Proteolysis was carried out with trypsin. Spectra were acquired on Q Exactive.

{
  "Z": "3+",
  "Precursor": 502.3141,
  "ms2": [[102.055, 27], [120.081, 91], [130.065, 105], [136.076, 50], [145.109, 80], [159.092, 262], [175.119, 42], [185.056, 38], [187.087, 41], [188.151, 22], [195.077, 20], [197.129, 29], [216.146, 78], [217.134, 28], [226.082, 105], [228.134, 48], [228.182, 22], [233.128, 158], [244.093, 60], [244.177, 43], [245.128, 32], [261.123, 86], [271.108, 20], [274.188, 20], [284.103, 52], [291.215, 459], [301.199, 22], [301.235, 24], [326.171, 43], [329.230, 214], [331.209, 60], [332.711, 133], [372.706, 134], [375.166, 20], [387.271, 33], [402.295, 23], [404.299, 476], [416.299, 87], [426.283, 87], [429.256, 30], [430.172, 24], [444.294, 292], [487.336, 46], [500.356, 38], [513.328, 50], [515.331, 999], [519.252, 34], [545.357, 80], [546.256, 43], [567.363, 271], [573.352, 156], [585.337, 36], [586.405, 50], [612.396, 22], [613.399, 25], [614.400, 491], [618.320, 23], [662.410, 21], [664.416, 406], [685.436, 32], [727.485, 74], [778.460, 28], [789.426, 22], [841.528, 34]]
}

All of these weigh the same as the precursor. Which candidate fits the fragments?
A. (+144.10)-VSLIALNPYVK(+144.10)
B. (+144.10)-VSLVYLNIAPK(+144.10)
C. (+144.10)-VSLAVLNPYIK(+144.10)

Answer: C
Matches among the b and y ions: 4 for A, 4 for B and 13 for C.

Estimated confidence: confident, 99%
Ion assignments: 136.076 (imm(Y)), 145.109 (whole tag), 228.134 (internal LN), 233.128 (internal PY-CO), 244.177 (b1), 261.123 (internal PY), 274.188 (y1-NH3), 291.215 (y1), 331.209 (b2), 332.711 (y4²⁺), 375.166 (internal NPY), 387.271 (y2-NH3), 404.299 (y2), 416.299 (a3), 426.283 (b3-H2O), 444.294 (b3), 487.336 (a4), 515.331 (b4), 567.363 (y3), 586.405 (a5), 614.400 (b5), 664.416 (y4), 727.485 (b6), 778.460 (y5), 841.528 (b7)